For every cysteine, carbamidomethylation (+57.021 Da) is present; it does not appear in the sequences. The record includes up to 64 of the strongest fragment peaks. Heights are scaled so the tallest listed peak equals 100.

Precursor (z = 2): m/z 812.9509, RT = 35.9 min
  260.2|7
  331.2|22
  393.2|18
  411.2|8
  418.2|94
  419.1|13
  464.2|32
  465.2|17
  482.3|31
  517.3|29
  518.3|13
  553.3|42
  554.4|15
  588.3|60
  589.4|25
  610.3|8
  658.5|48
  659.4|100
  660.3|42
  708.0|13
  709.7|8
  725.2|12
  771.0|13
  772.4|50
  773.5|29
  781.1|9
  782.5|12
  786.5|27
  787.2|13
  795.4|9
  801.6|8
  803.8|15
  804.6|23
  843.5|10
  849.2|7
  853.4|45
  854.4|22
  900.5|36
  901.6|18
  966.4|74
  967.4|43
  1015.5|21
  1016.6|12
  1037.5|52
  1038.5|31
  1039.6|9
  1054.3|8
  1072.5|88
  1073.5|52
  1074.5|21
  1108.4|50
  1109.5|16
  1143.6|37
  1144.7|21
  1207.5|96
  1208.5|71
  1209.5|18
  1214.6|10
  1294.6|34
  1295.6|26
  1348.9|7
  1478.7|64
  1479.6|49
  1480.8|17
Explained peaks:
mz,ion
260.2,y(2) +IK
331.2,y(3) +A
418.2,y(4) +S
517.3,y(5) +V
588.3,y(6) +A
659.4,y(7) +A
772.4,y(8) +I
843.5,y(9) +A
900.5,y(10) +G
1015.5,y(11) +D
1072.5,y(12) +G
1143.6,y(13) +A
1214.6,y(14) +A
658.5,y(15)^2+ +T
708.0,y(16)^2+ +V
411.2,b(4)
482.3,b(5) +A
553.3,b(6) +A
610.3,b(7) +G
725.2,b(8) +D
853.4,b(10) +GA
966.4,b(11) +I
1037.5,b(12) +A
1108.4,b(13) +A
1207.5,b(14) +V
1294.6,b(15) +S
1478.7,b(17) +AI
393.2,b(4)-H2O
464.2,b(5)-H2O
803.8,precursor-H2O^2+
419.1,y(4) isotope
518.3,y(5) isotope
554.4,b(6) isotope
589.4,y(6) isotope
660.3,y(7) isotope
773.5,y(8) isotope
854.4,b(10) isotope
901.6,y(10) isotope
967.4,b(11) isotope
1016.6,y(11) isotope
1038.5,b(12) isotope
1073.5,y(12) isotope
1109.5,b(13) isotope
1144.7,y(13) isotope
1208.5,b(14) isotope
1295.6,b(15) isotope
1479.6,b(17) isotope
Top hit: [-17.0265]-QVVTAAGDGAIAAVSAIK
Probability correct: 0.99
Modifications: cyclisation to pyroglutamate on the N-terminus
Formula: C71H121N19O24
Calculated monoisotopic mass: 1623.8832 Da
Precursor error: +2.5 ppm
Bonds covered: 16 of 17
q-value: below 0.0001

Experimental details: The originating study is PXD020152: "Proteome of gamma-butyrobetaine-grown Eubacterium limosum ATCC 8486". In terms of species, the sample is from Eubacterium limosum. For digestion, trypsin was used. The instrument was Orbitrap Fusion. Fragment tolerance: 0.5 m/z.